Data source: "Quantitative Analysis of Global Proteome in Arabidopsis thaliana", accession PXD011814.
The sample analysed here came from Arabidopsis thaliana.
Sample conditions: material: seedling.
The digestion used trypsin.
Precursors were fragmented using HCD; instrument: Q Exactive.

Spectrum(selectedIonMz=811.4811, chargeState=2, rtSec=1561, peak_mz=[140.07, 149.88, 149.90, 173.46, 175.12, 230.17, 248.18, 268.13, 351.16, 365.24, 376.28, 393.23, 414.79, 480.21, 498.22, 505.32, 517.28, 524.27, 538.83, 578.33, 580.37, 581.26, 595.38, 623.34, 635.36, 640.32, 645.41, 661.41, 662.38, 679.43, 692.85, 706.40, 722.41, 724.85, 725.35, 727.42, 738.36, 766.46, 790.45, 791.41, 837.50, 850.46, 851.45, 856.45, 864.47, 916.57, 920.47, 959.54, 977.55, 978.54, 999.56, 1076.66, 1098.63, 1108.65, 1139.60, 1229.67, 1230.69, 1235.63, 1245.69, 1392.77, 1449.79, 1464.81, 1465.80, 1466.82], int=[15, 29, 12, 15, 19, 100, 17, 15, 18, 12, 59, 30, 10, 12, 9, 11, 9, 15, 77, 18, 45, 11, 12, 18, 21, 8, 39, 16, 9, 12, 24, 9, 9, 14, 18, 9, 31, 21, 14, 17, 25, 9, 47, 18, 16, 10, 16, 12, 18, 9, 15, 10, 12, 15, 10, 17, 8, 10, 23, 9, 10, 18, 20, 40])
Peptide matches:
- [TMT6plex]-YLEAGTLPTAK[TMT6plex] - 99%
Molecular formula: C69[13C]8H126N14[15N]2O21
Mass error: -1.0 ppm
Intensity explained: 27%
Cleavages seen: 6 of 10
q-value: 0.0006
Fragment annotation: {"cleaved tag": 230.17, "a1": 365.24, "y1": 376.28, "b1": 393.23, "b3": 635.36, "y4": 645.41, "b4": 706.40, "b6": 864.47, "y7": 916.57, "b7-H2O": 959.54, "b7": 977.55, "y9-H2O": 1098.63}
Likely co-fragmented peptide: [TMT6plex]-YMVVQGEAGAVIR (2+, m/z 811.46): y1 175.12, b2 524.27, b3 623.34, b4 722.41, b5 850.46, y10 999.56, y12 1229.67, b10 1235.63